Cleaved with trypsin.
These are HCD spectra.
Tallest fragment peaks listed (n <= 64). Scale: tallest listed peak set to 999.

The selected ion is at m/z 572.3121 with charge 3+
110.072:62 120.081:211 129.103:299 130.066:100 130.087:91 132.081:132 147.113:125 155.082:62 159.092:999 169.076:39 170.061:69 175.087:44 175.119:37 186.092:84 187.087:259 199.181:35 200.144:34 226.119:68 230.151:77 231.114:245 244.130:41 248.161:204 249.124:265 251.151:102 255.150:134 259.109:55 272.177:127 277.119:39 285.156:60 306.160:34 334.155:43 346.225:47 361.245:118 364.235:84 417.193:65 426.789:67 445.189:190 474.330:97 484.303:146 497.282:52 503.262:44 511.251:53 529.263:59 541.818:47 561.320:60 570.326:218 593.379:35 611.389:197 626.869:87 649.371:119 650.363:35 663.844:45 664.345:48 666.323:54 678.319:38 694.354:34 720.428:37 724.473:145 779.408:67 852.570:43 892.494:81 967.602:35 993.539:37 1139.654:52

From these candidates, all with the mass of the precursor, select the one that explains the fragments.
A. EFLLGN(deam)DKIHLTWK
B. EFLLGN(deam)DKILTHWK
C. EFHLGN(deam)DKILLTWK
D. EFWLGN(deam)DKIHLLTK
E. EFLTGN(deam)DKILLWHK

Selected: D, EFWLGN(deam)DKIHLLTK.

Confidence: 0.99
Peak annotations: imm. H at 110.072; imm. F at 120.081; y1-H2O at 129.103; y1-NH3 at 130.087; y1 at 147.113; imm. W at 159.092; y2-H2O at 230.151; int(DK) at 244.130; y2 at 248.161; a2 at 249.124; int(IH) at 251.151; b2-H2O at 259.109; b2 at 277.119; int(FW-CO) at 306.160; int(FW) at 334.155; y3 at 361.245; int(IHL) at 364.235; y7++ at 426.789; b3-H2O at 445.189; y4 at 474.330; y8++ at 484.303; y9++ at 541.818; y10-H2O++ at 561.320; y10++ at 570.326; y5-H2O at 593.379; y5 at 611.389; y11++ at 626.869; y6 at 724.473; y7 at 852.570; y8 at 967.602; y10 at 1139.654